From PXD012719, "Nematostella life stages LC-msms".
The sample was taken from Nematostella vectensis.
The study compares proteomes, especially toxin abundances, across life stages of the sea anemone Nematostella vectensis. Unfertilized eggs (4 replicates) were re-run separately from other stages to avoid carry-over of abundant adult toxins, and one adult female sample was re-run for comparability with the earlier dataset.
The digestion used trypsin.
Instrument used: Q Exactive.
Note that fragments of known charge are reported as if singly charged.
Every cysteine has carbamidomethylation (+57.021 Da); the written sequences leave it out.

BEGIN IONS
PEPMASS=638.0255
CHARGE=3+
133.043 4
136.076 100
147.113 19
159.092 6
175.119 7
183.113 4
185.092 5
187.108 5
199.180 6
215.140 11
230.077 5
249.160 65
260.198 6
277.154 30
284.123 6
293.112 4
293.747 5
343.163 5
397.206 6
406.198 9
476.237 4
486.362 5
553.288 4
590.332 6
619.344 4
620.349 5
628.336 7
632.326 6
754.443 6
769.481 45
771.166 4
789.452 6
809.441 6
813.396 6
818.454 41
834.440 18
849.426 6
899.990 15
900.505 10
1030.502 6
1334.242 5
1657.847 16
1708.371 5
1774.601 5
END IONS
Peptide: LYELLTHCIPADIIIK (confident, 99%)
Elemental formula: C89H146N20O24S; Calculated monoisotopic mass: 1911.0540 Da; Mass error: +0.4 ppm; Cleavages seen: 9 of 15; Protein: Replication factor C subunit 3 (NEMVEDRAFT_v1g166966, A7S695); Order not fixed by the main ion series: L4-T6, H7-C8, P10-D12
Fragment matches: 133.043 -> imm. C(cam), 136.076 -> imm. Y, 147.113 -> y(1), 215.140 -> LT internal, 249.160 -> a(2), 260.198 -> y(2), 277.154 -> b(2), 284.123 -> PAD internal, 293.112 -> YE internal, 397.206 -> IPAD internal, 406.198 -> b(3), 486.362 -> y(4), 590.332 -> y(10)(2+), 769.481 -> y(7), 818.454 -> y(14)(2+), 899.990 -> y(15)(2+), 1030.502 -> b(8)